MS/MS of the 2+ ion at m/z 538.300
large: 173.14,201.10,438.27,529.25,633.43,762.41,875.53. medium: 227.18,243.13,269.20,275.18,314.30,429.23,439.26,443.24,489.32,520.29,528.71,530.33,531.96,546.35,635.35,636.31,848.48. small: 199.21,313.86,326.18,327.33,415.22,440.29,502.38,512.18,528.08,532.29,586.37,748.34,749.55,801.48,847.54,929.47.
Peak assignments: y3 +GAK = 275.18, y5 +TL = 489.32, y6 +G = 546.35, y7 +S = 633.43, y8 +E = 762.41, y9 +L = 875.53, y9(2+) = 438.27, b2 +SL = 201.10, b3 +L = 314.30, b4 +E = 443.24, b8 = 801.48, b10 +GA = 929.47, y9-H2O(2+) = 429.23, a2 = 173.14, a4 = 415.22, a5 = 502.38, prec-H2O(2+) = 529.25
Sequence: SLLESGTLGAK
Estimated confidence: 0.99
Modifications: none; Formula: C46H82N12O17; Theoretical neutral mass: 1074.5921 Da; Share of listed intensity explained: 77%; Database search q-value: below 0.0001; Protein: E1 ubiquitin-activating enzyme (AB1Y20_016609, A0AB34IAK8); Precursor neutral mass: 1074.585 Da; Order not fixed by the main ion series: S1-L2, T7-L8, G9-A10

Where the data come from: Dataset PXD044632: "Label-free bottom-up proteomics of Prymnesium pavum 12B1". Sample source (organism): Prymnesium parvum. Sample conditions: strain: 12B1; material: lyophilized cell pellet; extract: tryptic peptides (urea/SDS lysate). The proteins underwent trypsin digestion. Instrument: Orbitrap Fusion, CID. Fragment tolerance: 0.5 m/z.